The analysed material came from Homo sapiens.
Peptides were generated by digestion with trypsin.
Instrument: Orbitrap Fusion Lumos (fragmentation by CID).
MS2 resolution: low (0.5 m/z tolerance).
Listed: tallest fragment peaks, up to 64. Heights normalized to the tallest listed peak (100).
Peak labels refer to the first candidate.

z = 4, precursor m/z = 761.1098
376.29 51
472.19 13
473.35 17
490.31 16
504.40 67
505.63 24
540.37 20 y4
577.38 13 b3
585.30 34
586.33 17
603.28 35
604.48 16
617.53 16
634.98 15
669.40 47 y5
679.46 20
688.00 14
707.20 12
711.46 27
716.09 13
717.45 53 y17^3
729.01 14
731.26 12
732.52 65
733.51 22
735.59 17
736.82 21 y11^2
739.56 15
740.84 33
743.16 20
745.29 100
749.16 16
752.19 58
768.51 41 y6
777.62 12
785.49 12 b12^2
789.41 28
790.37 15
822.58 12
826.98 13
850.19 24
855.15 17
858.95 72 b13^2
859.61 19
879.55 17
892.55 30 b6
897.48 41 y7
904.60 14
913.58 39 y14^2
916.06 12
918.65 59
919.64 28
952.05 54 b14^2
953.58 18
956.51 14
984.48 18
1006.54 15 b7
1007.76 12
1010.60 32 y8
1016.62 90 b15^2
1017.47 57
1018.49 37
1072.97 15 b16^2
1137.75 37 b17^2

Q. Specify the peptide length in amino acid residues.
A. Its length is 23 residues.

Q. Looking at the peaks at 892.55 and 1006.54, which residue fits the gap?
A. The gap equals 113.99 and corresponds to asparagine (N), which has a residue mass of 114.04.

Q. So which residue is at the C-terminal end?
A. Arginine, written R.

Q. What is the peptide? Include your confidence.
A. (+229.16)-MTDLSDNPIHESM(+15.99)WELEVEDLHR
Posterior probability: 99%